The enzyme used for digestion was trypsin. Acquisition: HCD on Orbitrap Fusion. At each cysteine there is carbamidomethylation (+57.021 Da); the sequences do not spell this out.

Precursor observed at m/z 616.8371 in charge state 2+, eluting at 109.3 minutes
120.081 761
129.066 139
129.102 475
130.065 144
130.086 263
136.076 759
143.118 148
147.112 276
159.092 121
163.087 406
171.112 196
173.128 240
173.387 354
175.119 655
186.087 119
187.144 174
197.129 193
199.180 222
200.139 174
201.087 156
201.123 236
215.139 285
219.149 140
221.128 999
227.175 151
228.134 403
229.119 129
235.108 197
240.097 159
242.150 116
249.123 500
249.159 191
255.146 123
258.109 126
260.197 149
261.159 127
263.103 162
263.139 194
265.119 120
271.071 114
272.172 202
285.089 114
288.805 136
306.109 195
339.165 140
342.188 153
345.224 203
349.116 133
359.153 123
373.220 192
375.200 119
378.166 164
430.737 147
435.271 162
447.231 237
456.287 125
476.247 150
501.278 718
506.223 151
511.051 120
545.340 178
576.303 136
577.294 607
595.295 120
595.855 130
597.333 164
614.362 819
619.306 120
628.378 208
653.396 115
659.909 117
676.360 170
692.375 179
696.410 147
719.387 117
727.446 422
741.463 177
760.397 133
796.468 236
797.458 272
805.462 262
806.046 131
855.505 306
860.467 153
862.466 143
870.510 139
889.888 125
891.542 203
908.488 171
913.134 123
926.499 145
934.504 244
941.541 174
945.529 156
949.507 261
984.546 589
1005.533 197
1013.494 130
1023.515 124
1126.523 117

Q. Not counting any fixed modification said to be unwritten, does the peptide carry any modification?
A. None.

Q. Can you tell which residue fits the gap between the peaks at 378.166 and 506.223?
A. The match is glutamine (Q): gap 128.057, residue mass 128.059.

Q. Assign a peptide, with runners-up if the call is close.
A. TFEQLIGATPR
Conf.: very high, 99%

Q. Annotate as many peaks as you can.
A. 221.128 a2; 614.362 y6; 120.081 immonium F; 501.278 y5; 175.119 y1; 984.546 y9; 249.123 b2; 727.446 y7; 855.505 y8; 272.172 y2; 373.220 y3; 597.333 y6-NH3; 378.166 b3; 506.223 b4; 255.146 y2-NH3; 619.306 b5; 242.150 int IGA

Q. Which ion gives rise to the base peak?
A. The signal at m/z 221.128 corresponds to a2, namely the first 2 residues (TF), charge 1+, minus CO.